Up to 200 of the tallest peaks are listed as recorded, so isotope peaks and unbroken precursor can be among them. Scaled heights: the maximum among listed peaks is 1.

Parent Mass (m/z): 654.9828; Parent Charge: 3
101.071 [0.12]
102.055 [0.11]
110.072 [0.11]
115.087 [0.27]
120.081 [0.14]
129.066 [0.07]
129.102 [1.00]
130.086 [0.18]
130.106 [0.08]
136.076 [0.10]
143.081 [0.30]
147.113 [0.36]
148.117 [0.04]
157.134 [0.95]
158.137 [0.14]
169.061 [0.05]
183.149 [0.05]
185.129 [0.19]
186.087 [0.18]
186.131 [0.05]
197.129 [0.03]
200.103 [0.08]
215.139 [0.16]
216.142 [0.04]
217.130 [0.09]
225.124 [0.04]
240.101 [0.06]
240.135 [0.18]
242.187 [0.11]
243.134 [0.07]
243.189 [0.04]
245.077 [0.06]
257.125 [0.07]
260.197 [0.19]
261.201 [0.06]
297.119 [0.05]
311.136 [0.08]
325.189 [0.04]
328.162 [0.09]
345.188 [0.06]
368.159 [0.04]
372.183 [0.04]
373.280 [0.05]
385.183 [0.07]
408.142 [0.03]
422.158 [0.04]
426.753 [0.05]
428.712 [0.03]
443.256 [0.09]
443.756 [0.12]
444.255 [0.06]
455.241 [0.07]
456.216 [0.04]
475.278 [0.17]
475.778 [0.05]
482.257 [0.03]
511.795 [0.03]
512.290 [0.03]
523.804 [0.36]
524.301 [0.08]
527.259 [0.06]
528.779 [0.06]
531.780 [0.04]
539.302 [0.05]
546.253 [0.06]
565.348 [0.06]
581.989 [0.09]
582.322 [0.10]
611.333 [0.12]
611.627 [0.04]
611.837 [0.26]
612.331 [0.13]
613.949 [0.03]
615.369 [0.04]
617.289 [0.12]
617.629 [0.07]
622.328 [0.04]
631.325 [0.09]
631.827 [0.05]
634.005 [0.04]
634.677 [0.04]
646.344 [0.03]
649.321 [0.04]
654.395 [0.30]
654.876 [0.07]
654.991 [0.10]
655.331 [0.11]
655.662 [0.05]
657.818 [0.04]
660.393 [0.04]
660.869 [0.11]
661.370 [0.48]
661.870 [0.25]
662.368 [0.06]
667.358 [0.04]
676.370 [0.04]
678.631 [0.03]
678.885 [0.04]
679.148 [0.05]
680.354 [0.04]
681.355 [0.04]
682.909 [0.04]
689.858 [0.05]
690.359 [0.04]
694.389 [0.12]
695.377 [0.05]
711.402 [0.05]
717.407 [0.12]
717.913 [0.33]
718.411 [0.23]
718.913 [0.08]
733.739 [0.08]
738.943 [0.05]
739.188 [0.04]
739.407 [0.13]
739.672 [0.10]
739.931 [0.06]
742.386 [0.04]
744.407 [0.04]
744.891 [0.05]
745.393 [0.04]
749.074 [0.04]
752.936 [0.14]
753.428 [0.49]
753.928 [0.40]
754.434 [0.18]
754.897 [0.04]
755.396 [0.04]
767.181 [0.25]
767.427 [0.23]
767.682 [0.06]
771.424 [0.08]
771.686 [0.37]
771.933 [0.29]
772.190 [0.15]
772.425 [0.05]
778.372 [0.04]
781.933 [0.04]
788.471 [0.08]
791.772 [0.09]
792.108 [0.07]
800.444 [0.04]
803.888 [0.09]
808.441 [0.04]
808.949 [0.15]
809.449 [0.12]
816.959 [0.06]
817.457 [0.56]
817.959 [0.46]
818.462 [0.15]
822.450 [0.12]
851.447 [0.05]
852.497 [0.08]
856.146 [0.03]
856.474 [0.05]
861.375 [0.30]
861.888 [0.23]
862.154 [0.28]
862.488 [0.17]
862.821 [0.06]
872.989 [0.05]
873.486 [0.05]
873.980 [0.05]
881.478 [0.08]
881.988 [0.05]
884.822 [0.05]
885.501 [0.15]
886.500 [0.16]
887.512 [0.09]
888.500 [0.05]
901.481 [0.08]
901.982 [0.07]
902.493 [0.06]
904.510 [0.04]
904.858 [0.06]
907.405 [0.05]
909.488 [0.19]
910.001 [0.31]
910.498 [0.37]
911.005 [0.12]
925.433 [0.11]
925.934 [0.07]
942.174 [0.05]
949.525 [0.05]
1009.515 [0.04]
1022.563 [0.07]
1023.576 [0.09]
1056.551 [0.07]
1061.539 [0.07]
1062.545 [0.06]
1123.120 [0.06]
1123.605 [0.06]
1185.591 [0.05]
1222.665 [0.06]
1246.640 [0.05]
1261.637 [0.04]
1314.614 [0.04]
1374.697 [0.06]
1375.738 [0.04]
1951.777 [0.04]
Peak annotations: 129.102 is y1-H2O, 147.113 is y1, 909.488 is y7, 130.086 is y1-NH3, 120.081 is immonium F, 617.289 is y14 3+, 694.389 is y5, 822.450 is y6, 101.071 is immonium Q, 925.433 is y14 2+, 655.331 is p 3+ isotope, 242.187 is b2, 102.055 is immonium E, 654.991 is p 3+, 136.076 is immonium Y, 130.106 is y1-H2O isotope, 617.629 is y14 3+ isotope, 925.934 is y14 2+ isotope, 1056.551 is y8, 455.241 is y7 2+, 565.348 is y4, 528.779 is y8 2+, 907.405 is b7, 1185.591 is y9, 655.662 is p 3+ 2nd isotope, 676.370 is y5-H2O, 243.189 is b2 isotope, 778.372 is b6, 148.117 is y1 isotope, 649.321 is b5, 657.818 is y10 2+
Possible sequences:
* LKDEYEEFSQEYRVK (prob. 90%)
PTMs: none; Formula: C88H131N21O30; Precursor mass error: -5.3 ppm; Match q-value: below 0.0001; Taxon: Akkermansia muciniphila; Observed mass: 1961.927 Da; Order not fixed by the main ion series: D3-Y5, Y12-V14

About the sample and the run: This sample is of Akkermansia muciniphila ATCC BAA-835 origin. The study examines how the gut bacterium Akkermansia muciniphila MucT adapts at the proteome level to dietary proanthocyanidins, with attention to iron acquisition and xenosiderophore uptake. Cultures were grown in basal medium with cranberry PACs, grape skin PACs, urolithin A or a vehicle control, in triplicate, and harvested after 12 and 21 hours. Sample details: strain: MucT (ATCC BAA-835); material: cells; medium: basal medium; treatment: vehicle control; time: 12 h. Cleavage enzyme: trypsin. Precursors were fragmented using HCD; instrument: Orbitrap Exploris 480.